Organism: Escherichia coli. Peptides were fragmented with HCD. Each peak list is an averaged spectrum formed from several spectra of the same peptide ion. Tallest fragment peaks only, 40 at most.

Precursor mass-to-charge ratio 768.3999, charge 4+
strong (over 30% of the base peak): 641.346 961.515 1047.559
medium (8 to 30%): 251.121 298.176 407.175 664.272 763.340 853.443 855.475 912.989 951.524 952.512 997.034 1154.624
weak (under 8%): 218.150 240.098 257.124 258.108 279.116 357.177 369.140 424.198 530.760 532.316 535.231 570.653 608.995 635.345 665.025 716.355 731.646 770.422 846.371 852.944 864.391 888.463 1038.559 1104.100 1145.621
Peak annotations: 1145.621 -> y11, 770.422 -> y14++ +HTR, 855.475 -> y16++ +GL, 570.653 -> y16+++, 912.989 -> y17++ +N(+0.98), 608.995 -> y17+++, 961.515 -> y18++ +P, 641.346 -> y18+++, 997.034 -> y19++ +A, 665.025 -> y19+++, 1104.100 -> y21++ +IT, 1154.624 -> y22++ +T, 279.116 -> b2 +MF, 407.175 -> b3 +Q, 535.231 -> b4 +Q, 664.272 -> b5 +E, 763.340 -> b6 +V, 864.391 -> b7 +T, 952.512 -> y18-H2O++, 251.121 -> a2, 240.098 -> QE-H2O internal, 257.124 -> QQ internal, 258.108 -> QE internal, 357.177 -> QEV internal
Potential peptides:
1. MFQQEVTITAPN(+0.98)GLHTRPAAQFVKEAKG [99%]
Mods: deamidation on N12
Explained intensity: 73%
Cleavages seen: 12 of 27
Protein match: Phosphocarrier protein HPr (ptsH, P0AA04)
Location: 1-28
Order not fixed by the main ion series: M1-F2, I8-T9, G13-L14, H15-R17, P18-G28